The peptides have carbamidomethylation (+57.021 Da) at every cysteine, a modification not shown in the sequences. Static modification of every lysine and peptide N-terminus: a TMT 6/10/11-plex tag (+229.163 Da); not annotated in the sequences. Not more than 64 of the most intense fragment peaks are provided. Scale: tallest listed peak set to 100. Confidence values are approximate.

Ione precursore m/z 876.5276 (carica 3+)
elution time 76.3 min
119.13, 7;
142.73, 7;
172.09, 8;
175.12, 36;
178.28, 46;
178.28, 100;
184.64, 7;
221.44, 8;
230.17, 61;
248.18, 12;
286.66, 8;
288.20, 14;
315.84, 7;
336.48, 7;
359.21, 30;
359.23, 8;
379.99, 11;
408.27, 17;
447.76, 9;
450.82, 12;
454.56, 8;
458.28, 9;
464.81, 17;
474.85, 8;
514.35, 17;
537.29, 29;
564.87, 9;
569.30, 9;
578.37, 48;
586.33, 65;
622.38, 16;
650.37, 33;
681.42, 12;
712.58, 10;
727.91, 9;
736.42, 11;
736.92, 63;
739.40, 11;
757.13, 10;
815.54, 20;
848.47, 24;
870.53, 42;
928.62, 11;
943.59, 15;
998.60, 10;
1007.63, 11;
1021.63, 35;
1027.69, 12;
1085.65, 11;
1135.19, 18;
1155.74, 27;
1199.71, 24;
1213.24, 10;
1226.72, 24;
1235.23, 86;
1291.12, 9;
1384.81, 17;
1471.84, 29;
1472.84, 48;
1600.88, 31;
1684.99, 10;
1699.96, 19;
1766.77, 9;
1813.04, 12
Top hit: EVKLVESGGDLVKPGGSLR
Probability: 50%
Not ruled out: EVKLVESGGDLVKPGGSIR (50%)
These differ only by I and L, which have the same mass.
Neutral mass: 2626.561 Da
Identified fragments under the best match: y_1 +R (175.12), y_2 +L (288.20), y_6 (586.33), y_7 +K (943.59), y_9 +LV (1155.74), y_9 2+ (578.37), y_12 +GGD (1384.81), y_13 +S (1471.84), y_13 2+ (736.42), y_14 +E (1600.88), y_15 +V (1699.96), y_16 +L (1813.04), y_17 2+ +K (1085.65), y_18 2+ +V (1135.19), y_18 3+ (757.13), b_1 +E (359.21), b_2 +V (458.28), b_3 +K (815.54), b_3 2+ (408.27), b_4 +L (928.62), b_4 2+ (464.81), b_5 +V (1027.69), b_5 2+ (514.35), b_10 (1472.84), b_10 2+ (736.92), b_12 +LV (1684.99), b_13 2+ +K (1021.63), y_6-NH3 (569.30), b_10-H2O 2+ (727.91), precursor-H2O 3+ (870.53), intact tag (230.17)

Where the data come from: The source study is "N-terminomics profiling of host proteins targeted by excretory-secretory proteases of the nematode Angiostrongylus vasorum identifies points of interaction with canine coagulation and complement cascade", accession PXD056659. The study covers Canis lupus familiaris and Angiostrongylus vasorum. Conditions of this sample: material: serum; health: healthy; tmt channels: Angiostrongylus vasorum ESP-treated and PBS control, 5 dogs each; extract: post-polymer N-terminal peptides (TAILS). Protein digestion was performed with trypsin. MS instrument: Orbitrap Fusion Lumos | fragmentation: HCD.